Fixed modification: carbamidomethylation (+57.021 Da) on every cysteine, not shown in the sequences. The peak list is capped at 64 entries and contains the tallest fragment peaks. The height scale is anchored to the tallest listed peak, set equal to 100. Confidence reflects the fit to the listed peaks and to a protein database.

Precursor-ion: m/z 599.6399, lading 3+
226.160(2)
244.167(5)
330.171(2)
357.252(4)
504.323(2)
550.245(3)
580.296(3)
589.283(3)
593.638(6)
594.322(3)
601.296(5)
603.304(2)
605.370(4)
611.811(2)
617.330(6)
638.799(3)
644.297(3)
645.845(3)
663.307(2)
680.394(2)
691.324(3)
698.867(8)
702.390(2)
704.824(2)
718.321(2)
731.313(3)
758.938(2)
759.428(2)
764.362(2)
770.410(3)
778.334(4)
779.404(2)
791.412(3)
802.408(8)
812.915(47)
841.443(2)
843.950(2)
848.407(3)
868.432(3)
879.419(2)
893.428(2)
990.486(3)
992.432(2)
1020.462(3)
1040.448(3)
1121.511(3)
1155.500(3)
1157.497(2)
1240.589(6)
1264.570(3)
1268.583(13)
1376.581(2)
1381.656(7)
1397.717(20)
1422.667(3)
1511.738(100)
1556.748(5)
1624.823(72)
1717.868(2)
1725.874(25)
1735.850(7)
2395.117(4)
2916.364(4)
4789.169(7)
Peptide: ATIDYIRDDETFLPK
Certainty: 0.99
Competing matches: n/a
PTMs: none | Mass error: -0.8 ppm | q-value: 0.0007
Fragment matches:
mz,ion
1511.738,y12
1624.823,y13
812.915,y13 2+
1725.874,y14
698.867,y11 2+
617.330,y10 2+
593.638,precursor-H2O 3+
244.167,y2
605.370,y5
357.252,y3
1422.667,b12-H2O
638.799,b11-NH3 2+
504.323,y4

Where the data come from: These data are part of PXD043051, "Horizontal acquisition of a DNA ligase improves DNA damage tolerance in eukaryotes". The sample originates from Adineta vaga. Sample details: material: whole animal soluble protein extract. Enzymatic digestion was performed using trypsin. What were the spectra measured on? timsTOF Pro.